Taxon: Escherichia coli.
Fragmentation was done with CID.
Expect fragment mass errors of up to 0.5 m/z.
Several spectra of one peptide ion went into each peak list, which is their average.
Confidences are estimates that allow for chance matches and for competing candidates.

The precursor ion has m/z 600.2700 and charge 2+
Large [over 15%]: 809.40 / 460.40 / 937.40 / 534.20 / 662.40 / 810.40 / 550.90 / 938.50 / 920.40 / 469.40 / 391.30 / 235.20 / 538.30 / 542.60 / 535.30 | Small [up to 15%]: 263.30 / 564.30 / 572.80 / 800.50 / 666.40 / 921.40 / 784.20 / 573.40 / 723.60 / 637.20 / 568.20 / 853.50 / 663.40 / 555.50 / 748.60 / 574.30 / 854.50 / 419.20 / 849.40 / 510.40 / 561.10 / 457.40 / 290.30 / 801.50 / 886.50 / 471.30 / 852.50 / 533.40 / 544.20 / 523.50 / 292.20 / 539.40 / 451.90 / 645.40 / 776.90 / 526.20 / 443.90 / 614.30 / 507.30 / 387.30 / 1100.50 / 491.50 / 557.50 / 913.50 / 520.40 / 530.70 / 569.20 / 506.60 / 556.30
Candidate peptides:
  VYQFQDEDR - 99%
Modified residues: none
Formula: C52H74N14O19
Explained intensity: 68%
Protein's organism: Escherichia coli
Order not shown by the fragments: D8-R9
Identified fragments: [(235.20, "a2"), (263.30, "b2"), (290.30, "y2"), (391.30, "b3"), (419.20, "y3"), (460.40, "y7-H2O++"), (469.40, "y7++"), (510.40, "a4"), (520.40, "b4-H2O"), (534.20, "y4"), (535.30, "y4 13C"), (538.30, "b4"), (539.40, "b4 13C"), (550.90, "y8++"), (645.40, "y5-NH3"), (662.40, "y5"), (663.40, "y5 13C"), (666.40, "b5"), (809.40, "y6"), (810.40, "y6 13C"), (920.40, "y7-NH3"), (921.40, "y7-NH3 13C"), (937.40, "y7"), (938.50, "y7 13C"), (1100.50, "y8")]